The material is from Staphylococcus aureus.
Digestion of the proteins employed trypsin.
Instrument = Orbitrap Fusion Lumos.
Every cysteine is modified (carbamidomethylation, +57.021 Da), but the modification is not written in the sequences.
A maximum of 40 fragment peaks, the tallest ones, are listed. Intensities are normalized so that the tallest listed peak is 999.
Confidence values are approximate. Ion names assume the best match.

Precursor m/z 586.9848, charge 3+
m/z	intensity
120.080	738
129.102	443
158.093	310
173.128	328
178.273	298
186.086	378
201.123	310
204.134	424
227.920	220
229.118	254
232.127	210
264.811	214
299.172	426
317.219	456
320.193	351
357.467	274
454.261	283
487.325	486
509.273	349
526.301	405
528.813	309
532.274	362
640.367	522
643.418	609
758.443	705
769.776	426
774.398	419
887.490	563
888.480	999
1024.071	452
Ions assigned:
232.127: y(2)+
532.274: y(5)+
774.398: y(7)+
186.086: b(2)+
299.172: b(3)+
526.301: b(5)+
509.273: b(5)-NH3+
158.093: a(2)+
120.080: imm. F
Suggested sequence: NAINLLQAFLEGDKNV
ID confidence: probable, 90%
Alternative assignments: none close
Modified residues: none
Theoretical neutral mass: 1757.9312 Da
Mass error: +0.8 ppm
Share of listed intensity explained: 29%